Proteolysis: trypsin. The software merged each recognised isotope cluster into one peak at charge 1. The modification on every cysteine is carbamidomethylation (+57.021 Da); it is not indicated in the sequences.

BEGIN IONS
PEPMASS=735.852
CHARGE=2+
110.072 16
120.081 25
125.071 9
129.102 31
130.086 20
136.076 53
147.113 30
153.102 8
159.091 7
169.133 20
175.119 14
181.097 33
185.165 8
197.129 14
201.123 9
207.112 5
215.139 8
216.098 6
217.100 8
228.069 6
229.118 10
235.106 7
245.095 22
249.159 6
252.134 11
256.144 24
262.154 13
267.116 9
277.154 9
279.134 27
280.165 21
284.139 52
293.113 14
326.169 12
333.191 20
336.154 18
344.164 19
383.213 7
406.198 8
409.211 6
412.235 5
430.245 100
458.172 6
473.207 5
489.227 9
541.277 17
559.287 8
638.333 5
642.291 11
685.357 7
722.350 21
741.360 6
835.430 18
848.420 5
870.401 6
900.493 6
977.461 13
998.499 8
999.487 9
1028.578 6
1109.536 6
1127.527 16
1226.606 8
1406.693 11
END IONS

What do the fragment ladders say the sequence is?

Precursor m/z 735.852 at 2+ works out to 1469.689 Da neutral mass.

Start at 19.018 (water plus a proton) and follow the y series from the C-terminus:
y1 147.113: +128.095 = K
y2 333.191: +186.078 = W
y3 430.245: +97.054 = P
y4 559.287: +129.042 = E
y5 722.350: +163.063 = Y
y6 835.430: +113.080 = L/I
y7 998.499: +163.069 = Y
y9 1226.606: +228.107 = a gap, perhaps D + L/I, or E + V, or M + P
Gap between the last y ion and the whole peptide (MH+): 244.09 = a gap, perhaps M(+15.99) + P

b series (read from the N-terminus; start 1.007, a proton):
b2 245.095: +244.088 = a gap, perhaps D + E, or M(+15.99) + P
b3 344.164: +99.069 = V
b4 473.207: +129.043 = E

The steps fix <gap 244.088>VEYLYEPWK, where a mass stands for residues that they leave open. L is written for L/I.

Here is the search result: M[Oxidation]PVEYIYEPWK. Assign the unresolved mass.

244.088 = M[Oxidation]P (calculated 244.088)
Peptide mass: 1469.690 Da (calculated).

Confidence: firm, 99%
Matched peaks: {"147.113": "y1 +K", "333.191": "y2 +W", "430.245": "y3 +P", "559.287": "y4 +E", "722.350": "y5 +Y", "835.430": "y6 +I", "998.499": "y7 +Y", "1226.606": "y9 +VE", "245.095": "b2 +M[Oxidation]P", "344.164": "b3 +V", "473.207": "b4 +E", "129.102": "y1-H2O", "130.086": "y1-NH3", "412.235": "y3-H2O", "541.277": "y4-H2O", "409.211": "y6-H2O^2", "1109.536": "y8-H2O", "181.097": "b2-CH4SO", "280.165": "b3-CH4SO", "685.357": "b6-CH4SO", "848.420": "b7-CH4SO", "977.461": "b8-CH4SO", "217.100": "a2", "169.133": "internal PV-CO", "197.129": "internal PV", "201.123": "internal VE-CO", "229.118": "internal VE", "249.159": "internal YI-CO", "256.144": "internal PW-CO", "277.154": "internal YI", "284.139": "internal PW", "293.113": "internal EY", "326.169": "internal PVE", "406.198": "internal EYI", "136.076": "imm(Y)", "159.091": "imm(W)"}